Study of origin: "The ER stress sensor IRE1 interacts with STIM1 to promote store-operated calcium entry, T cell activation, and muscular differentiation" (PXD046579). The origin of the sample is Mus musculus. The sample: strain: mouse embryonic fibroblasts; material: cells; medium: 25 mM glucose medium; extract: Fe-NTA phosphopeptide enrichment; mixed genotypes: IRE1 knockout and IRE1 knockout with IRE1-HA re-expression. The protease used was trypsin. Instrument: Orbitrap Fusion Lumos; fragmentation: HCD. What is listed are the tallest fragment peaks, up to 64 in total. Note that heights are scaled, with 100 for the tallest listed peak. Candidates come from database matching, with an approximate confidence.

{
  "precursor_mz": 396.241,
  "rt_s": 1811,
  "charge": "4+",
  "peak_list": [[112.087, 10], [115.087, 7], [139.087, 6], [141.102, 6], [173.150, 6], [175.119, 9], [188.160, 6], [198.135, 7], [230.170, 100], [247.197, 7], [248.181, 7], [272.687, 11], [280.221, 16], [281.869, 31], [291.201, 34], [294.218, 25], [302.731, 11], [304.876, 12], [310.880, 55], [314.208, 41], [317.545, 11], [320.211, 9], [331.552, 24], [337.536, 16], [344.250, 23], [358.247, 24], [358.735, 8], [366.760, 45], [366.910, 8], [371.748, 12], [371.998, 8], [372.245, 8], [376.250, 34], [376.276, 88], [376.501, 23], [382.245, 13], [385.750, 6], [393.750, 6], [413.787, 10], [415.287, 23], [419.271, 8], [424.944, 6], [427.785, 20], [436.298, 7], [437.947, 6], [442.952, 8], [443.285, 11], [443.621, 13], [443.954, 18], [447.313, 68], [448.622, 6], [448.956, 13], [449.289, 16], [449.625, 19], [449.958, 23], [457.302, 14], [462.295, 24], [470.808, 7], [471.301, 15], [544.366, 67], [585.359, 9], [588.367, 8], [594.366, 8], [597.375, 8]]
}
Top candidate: (tmt)-K(tmt)QRS(ph)PAK(tmt) [99%]
Chemical formula: C58[13C]12H124N16[15N]3O19P; Cleavages seen: 6 of 6; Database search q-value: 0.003; Measured neutral mass: 1580.935 Da; Residues whose order the peaks leave open: none
Ions assigned: immonium R-NH3 (112.087), intact tag (230.170), y3++ (272.687), b3+++ (291.201), b1++ (294.218), b2++ (358.247), p-H3PO4++++ (371.748), p-H3PO4++++ isotope (371.998), y1 (376.276), b3-NH3++ (427.785), b3++ (436.298), y2 (447.313), b4-H3PO4++ (470.808), y3 (544.366)